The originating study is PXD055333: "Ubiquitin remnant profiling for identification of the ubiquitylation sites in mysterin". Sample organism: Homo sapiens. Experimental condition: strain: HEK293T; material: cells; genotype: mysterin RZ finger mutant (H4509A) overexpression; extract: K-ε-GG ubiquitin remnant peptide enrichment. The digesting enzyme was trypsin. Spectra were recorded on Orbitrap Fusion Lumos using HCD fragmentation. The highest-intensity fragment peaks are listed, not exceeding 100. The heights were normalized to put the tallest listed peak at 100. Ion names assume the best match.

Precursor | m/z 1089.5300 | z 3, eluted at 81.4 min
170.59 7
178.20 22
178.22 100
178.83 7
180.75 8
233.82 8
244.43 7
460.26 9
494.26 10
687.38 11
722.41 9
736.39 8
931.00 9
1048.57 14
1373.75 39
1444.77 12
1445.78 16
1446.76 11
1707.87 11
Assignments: 494.26 is y4 | 736.39 is y5 +K(+114.04) | 1048.57 is y8 +LAQ | 1373.75 is y11 +PEV | 687.38 is y11 2+ | 1444.77 is y12 +A | 931.00 is y16 2+ | 1445.78 is y12 iso1
Putative peptide: MEDPGSVLSTAC(+57.02)GTPGYVAPEVLAQK(+114.04)PYSK
Confidence: uncertain, 60%